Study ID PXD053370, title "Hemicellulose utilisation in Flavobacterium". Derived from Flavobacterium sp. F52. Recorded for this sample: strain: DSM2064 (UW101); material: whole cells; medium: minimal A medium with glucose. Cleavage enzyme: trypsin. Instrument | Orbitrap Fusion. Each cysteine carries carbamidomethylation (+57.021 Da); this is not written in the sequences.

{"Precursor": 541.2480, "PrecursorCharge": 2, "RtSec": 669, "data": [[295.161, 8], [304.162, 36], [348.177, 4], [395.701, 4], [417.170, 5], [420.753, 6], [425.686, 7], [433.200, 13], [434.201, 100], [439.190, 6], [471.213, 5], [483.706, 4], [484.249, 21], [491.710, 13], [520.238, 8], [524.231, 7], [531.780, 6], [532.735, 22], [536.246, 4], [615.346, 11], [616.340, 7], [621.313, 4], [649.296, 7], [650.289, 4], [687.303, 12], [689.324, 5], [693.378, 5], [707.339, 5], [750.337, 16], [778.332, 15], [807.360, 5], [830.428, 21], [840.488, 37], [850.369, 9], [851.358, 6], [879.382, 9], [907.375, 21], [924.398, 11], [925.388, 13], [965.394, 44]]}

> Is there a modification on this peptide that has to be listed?
No, none.

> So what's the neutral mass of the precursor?
Multiplying (m/z − 1.00728) by 2 gives a neutral mass of 1080.481 Da.

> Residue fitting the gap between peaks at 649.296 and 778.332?
Peak-to-peak difference 129.036; matches glutamate (E), residue mass 129.043.

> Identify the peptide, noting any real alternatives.
1) VDYDREER (prob. 99%)

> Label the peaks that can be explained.
| m/z | ion |
|---|---|
| 434.20 | y6++ |
| 965.39 | y7-NH3 |
| 304.16 | y2 |
| 532.74 | parent-NH3++ |
| 907.38 | b7 |
| 750.34 | a6 |
| 778.33 | b6 |
| 433.20 | y3 |
| 491.71 | y7++ |
| 687.30 | y5-NH3 |
| 879.38 | a7 |
| 850.37 | y6-NH3 |
| 295.16 | y4++ |
| 649.30 | b5 |
| 425.69 | y6-NH3++ |

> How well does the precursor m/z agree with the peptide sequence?
The error is -2.0 ppm relative to the theoretical m/z of 541.2491.